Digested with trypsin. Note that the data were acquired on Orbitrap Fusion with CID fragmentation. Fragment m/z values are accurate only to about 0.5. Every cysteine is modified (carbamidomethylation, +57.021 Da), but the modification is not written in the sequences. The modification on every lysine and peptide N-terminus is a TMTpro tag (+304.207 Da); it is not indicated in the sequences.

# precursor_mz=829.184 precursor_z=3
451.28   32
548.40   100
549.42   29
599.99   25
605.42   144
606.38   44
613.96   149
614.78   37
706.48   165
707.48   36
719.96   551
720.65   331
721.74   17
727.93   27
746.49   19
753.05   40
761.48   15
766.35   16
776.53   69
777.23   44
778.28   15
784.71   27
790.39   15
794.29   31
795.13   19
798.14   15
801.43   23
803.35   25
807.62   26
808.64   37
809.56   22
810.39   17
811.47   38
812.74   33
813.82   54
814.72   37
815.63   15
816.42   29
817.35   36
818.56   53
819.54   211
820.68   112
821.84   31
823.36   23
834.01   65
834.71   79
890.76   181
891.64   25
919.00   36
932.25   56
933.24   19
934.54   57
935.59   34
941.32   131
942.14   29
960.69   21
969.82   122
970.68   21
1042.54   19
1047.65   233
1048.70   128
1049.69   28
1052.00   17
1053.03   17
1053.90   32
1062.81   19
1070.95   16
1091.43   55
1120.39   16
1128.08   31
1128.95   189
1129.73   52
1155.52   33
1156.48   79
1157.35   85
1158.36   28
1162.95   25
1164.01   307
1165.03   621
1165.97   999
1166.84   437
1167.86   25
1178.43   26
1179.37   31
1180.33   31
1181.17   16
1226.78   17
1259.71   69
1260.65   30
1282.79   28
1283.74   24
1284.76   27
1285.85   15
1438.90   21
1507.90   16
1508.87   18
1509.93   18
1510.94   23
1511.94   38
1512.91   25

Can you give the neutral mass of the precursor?
Computed: 2484.530 Da. Method: (m/z − 1.00728) × 3.

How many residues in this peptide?
12 residues in total.

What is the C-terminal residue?
Lysine, K.

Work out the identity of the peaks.
451.28 y1, 548.40 y2, 605.42 y3, 706.48 y4, 819.54 y5, 934.54 y6, 1047.65 y7, 1259.71 y9, 613.96 b3 2+, 1438.90 b5, 719.96 b5 2+, 834.01 b7 2+, 890.76 b8 2+, 941.32 b9 2+, 969.82 b10 2+, 549.42 y2 iso1, 606.38 y3 iso1, 707.48 y4 iso1, 820.68 y5 iso1, 935.59 y6 iso1, 1048.70 y7 iso1, 1260.65 y9 iso1

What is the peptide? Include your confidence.
GKKPDIDITGPK (confidence 99%)

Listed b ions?
b3, b5, b7, b8, b9 and b10.

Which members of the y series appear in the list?
y1, y2, y3, y4, y5, y6, y7 and y9.